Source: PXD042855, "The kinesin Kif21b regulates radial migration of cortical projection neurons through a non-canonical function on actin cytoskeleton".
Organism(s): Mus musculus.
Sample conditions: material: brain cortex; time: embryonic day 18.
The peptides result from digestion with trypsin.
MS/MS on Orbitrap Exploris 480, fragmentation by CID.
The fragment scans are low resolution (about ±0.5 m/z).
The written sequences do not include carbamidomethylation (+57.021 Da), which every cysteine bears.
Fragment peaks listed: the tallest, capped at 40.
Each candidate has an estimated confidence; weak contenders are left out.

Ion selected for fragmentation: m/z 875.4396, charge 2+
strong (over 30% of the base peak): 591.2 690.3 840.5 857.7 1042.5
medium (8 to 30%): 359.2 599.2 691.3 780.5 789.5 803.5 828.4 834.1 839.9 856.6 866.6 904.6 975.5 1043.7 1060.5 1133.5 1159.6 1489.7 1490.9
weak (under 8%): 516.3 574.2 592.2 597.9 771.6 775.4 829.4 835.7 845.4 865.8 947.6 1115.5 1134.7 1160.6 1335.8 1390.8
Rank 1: [Carbamyl]-EELTTGTATIVCVANK (0.90)
Modified residues: carbamylation on the N-terminus | Formula: C72H124N20O28S | Calculated mass: 1748.8615 Da | Error: +1.8 ppm | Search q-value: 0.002 | Order taken from the database: E2-L3, G6-T7, C12-A14, N15-K16
Annotated peaks:
516.3  b4
574.2  y5-17
591.2  y5
592.2  y5 isotope
599.2  b5-18
690.3  y6
691.3  y6 isotope
775.4  b7
780.5  y15-18^2
789.5  y15^2
803.5  y7
828.4  b8-18
829.4  b8-18 isotope
866.6  parent-18^2
904.6  y8
947.6  b9
975.5  y9
1042.5  b10-18
1060.5  b10
1115.5  y11-18
1133.5  y11
1134.7  y11 isotope
1159.6  b11
1160.6  b11 isotope
1335.8  y13
1390.8  a13
1489.7  b14
1490.9  b14 isotope